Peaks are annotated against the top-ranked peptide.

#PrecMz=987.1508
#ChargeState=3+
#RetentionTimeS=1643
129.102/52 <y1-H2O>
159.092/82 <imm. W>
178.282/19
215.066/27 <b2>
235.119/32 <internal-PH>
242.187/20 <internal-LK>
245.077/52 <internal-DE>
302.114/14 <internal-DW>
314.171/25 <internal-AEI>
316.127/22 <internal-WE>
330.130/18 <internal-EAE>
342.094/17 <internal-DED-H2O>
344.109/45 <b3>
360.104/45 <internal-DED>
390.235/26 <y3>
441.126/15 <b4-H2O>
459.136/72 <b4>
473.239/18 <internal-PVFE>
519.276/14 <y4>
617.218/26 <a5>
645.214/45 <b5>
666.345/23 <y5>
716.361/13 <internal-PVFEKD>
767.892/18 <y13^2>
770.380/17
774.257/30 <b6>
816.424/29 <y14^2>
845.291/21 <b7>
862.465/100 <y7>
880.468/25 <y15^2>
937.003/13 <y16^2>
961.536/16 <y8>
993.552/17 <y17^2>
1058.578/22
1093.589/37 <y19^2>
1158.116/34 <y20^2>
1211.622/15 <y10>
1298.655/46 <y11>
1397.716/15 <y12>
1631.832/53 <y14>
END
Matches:
#1 (+42.01)-GDEDWEAEILKPHVSSYVPVFEKDK	very strong, 99%
Elemental formula: C135H199N31O44 | Matched intensity: 95% | Backbone bonds with an ion: 19 of 24 | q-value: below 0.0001 | Taxon: Mus musculus | Neutral mass: 2958.431 Da

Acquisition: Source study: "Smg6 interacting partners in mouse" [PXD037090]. Organism(s): Mus musculus. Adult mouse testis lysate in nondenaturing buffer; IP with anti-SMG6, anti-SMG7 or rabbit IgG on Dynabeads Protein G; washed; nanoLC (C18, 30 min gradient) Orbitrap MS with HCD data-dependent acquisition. Protein digestion was performed with trypsin. MS2 spectra: HCD, acquired on LTQ Orbitrap Elite.